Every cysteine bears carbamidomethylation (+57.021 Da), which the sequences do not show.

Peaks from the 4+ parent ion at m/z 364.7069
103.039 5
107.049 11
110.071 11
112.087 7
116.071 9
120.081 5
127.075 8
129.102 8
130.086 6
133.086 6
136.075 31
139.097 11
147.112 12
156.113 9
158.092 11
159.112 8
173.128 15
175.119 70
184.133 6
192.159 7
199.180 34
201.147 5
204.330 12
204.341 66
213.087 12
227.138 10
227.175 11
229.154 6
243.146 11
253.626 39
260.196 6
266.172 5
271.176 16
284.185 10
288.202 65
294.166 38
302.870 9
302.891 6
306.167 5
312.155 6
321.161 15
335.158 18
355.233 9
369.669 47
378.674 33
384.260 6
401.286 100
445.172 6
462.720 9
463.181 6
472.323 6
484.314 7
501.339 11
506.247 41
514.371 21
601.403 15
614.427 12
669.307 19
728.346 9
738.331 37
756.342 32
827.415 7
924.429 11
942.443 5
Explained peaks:
ion	m/z
H immonium	110.071
R-NH3 immonium	112.087
Y immonium	136.075
y1-NH3	158.092
y1	175.119
LL-CO internal	199.180
y3++	201.147
PD internal	213.087
LL internal	227.175
b4++	253.626
a2	266.172
y2-NH3	271.176
y2	288.202
b2	294.166
b5++	335.158
b6-H2O++	369.669
b6++	378.674
y3-NH3	384.260
y3	401.286
b8-H2O++	462.720
PDYS internal	463.181
b4	506.247
y4	514.371
y5	601.403
b5	669.307
a6	728.346
b6-H2O	738.331
b6	756.342
b8-H2O	924.429
b8	942.443
Potential peptides: {"RHPDYSVSLLLR": "very strong"}
Cleavages seen: 9 of 11
Protein match: Albumin (Alb, P07724)
Taxon: Mus musculus
Neutral mass: 1454.798 Da
Order not fixed by the main ion series: R1-H2, P3-D4

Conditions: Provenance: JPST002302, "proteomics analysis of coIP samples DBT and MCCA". The sample originates from Mus musculus. Recorded for this sample: genotype: wild type; treatment: IgG control pull-down. Cleaved with trypsin. The fragmentation method was HCD, and the measurements were made on Q Exactive.